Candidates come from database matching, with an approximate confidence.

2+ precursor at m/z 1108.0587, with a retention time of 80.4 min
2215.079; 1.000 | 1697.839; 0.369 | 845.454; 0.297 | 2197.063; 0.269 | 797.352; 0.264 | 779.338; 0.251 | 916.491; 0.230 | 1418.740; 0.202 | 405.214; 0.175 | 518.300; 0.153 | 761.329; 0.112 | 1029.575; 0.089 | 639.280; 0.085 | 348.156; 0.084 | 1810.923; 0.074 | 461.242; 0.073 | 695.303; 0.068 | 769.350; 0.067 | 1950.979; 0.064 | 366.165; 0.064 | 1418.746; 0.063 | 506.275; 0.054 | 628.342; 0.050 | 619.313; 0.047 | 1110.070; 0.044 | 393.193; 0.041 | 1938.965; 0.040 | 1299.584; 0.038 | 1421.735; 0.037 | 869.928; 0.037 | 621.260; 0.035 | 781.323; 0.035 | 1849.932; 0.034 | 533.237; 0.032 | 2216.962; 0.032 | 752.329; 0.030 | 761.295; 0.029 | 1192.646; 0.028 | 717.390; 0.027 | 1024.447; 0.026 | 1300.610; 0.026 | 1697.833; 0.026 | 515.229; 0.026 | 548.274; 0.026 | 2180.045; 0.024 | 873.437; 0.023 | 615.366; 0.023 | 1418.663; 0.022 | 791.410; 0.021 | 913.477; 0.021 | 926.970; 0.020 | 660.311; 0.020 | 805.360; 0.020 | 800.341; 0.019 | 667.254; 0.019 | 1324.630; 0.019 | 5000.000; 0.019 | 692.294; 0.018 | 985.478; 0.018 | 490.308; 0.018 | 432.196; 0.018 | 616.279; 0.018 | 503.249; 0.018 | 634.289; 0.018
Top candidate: TYTLC(+57.02)GTPEYIAPEIIMSR
Chance of being right: 0.90
Modifications: carbamidomethylation on C5
Calculated mass: 2214.0701 Da
Error: +14.8 ppm
Bonds covered: 10 of 18
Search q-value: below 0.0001
Neutral mass: 2214.103 Da
Peak assignments: y3 +MSR at 393.193; y4 +I at 506.275; y7 +PEI at 845.454; y8 +A at 916.491; y9 +I at 1029.575; y10 +Y at 1192.646; y12 +PE at 1418.740; y16 at 1849.932; y17 +T at 1950.979; b3 +TYT at 366.165; b5 +LC(+57.02) at 639.280; b7 +GT at 797.352; b11 at 1299.584; b3-H2O at 348.156; b4-H2O at 461.242; b5-H2O at 621.260; b7-H2O at 779.338; a7 at 769.350; prec at 2215.079; internal-PEYI at 503.249
Likely interfering peptide: YIQLPPDDVDTQLLQEATR/2 at m/z 1108.07, with b3 at 405.214; b4 at 518.300; y6 at 717.390; y15 at 1697.833; y16 at 1810.923; y17 at 1938.965

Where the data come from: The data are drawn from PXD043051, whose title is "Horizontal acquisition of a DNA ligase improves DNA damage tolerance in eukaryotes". The biological material was derived from Adineta vaga. Sample details: material: whole animal soluble protein extract. Digestion: trypsin. Spectra from timsTOF Pro.